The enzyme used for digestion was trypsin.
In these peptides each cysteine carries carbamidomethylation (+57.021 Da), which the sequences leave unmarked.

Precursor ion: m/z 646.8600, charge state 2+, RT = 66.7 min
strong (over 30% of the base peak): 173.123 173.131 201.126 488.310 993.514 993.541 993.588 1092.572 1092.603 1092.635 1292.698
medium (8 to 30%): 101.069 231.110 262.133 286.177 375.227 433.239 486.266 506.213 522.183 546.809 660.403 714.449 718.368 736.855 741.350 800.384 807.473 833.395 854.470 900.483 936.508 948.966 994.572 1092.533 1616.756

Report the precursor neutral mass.
Evaluating 2 × (m/z − 1.00728) gives 1291.705 Da.

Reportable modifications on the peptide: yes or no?
Nope.

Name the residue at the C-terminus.
Lysine, i.e. K.

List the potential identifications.
1) TVVGEFTALLDK, probability 99%

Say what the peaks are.
* 375.227 = y3
* 488.310 = y4
* 660.403 = y6
* 807.473 = y7
* 936.508 = y8
* 993.514 = y9
* 1092.603 = y10
* 546.809 = y10 2+
* 201.126 = b2
* 486.266 = b5
* 900.483 = b9-H2O
* 173.131 = a2
* 286.177 = TAL internal

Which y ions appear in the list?
y3, y4, y6, y7, y8, y9 and y10.

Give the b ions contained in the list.
b2 and b5.

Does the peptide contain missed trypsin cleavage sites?
None were missed.